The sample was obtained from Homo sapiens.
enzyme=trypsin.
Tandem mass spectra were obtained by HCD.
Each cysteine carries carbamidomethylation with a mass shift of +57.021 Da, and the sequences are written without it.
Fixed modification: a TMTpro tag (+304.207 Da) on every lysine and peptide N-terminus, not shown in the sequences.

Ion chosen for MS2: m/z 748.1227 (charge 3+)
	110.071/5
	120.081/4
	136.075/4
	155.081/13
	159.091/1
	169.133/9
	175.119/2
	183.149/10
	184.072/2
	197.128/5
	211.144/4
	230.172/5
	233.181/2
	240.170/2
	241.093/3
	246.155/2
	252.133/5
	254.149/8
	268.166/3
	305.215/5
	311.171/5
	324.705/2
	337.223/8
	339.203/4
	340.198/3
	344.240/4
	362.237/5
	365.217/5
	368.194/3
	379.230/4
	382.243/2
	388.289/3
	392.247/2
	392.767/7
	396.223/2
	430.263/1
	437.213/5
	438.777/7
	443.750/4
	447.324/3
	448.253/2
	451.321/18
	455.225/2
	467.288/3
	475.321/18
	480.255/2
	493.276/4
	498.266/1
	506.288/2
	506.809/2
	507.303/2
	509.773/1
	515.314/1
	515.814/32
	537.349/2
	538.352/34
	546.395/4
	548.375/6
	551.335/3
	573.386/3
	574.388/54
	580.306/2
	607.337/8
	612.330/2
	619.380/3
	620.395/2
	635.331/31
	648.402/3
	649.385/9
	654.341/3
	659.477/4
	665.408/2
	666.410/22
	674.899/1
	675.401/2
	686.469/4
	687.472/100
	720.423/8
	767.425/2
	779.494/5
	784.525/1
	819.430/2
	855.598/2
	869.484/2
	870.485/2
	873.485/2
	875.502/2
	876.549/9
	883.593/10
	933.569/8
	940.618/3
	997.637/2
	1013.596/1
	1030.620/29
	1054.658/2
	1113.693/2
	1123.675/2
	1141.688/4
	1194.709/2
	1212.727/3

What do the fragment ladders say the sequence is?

Converting the precursor at m/z 748.1227 (3+) to neutral mass gives 2241.346 Da.

y ions read from the C-terminal end; the starting point is water plus a proton (19.018):
y1 451.321: +432.303 = K(+304.21)
y2 538.352: +87.031 = S
y3 666.410: +128.058 = Q
y4 779.494: +113.084 = L/I
y5 876.549: +97.055 = P
y6 933.569: +57.020 = G
y7 1030.620: +97.051 = P
Mass difference, last y ion to MH+: 1211.73 = unidentified residues

b-ion ladder, read starting at the N-terminus, from a single proton (1.007):
b1 362.237: +361.230 = G with the terminal +304.21
b2 475.321: +113.084 = L/I
b3 574.388: +99.067 = V
b4 687.472: +113.084 = L/I
b5 784.525: +97.053 = P
b6 883.593: +99.068 = V
b7 940.618: +57.025 = G
b8 997.637: +57.019 = G
b9 1054.658: +57.021 = G
b10 1141.688: +87.030 = S
b11 1212.727: +71.039 = A

The sequence assigned to this spectrum is GLVLPVGGGSAPGPLQSK, and its computed mass is 2241.334 Da. The ladders do not distinguish L from I.

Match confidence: 0.90
Fragment annotation: internal PG at 155.081; internal PV-CO at 169.133; internal LP-CO at 183.149; internal PV at 197.128; internal LP at 211.144; internal PGP at 252.133; internal PVG at 254.149; internal GPL at 268.166; tag ion at 305.215; internal PVGG at 311.171; y3-H2O++ at 324.705; internal PLQ at 339.203; b1 at 362.237; internal PGPL at 365.217; internal PVGGG at 368.194; internal GPLQ at 396.223; y5-NH3++ at 430.263; y5++ at 438.777; a2 at 447.324; y1 at 451.321; internal PVGGGS at 455.225; y6++ at 467.288; b2 at 475.321; internal PGPLQ at 493.276; y7-H2O++ at 506.809; y7-NH3++ at 507.303; y7++ at 515.814; y2 at 538.352; a3 at 546.395; y8++ at 551.335; b3 at 574.388; internal PGPLQS at 580.306; y3-H2O at 648.402; y3-NH3 at 649.385; a4 at 659.477; y3 at 666.410; b4 at 687.472; y4 at 779.494; b5 at 784.525; a6 at 855.598; y5 at 876.549; b6 at 883.593; y6 at 933.569; b7 at 940.618; b8 at 997.637; y7-NH3 at 1013.596; y7 at 1030.620; b9 at 1054.658; a10 at 1113.693; b10-H2O at 1123.675; b10 at 1141.688; b11-H2O at 1194.709; b11 at 1212.727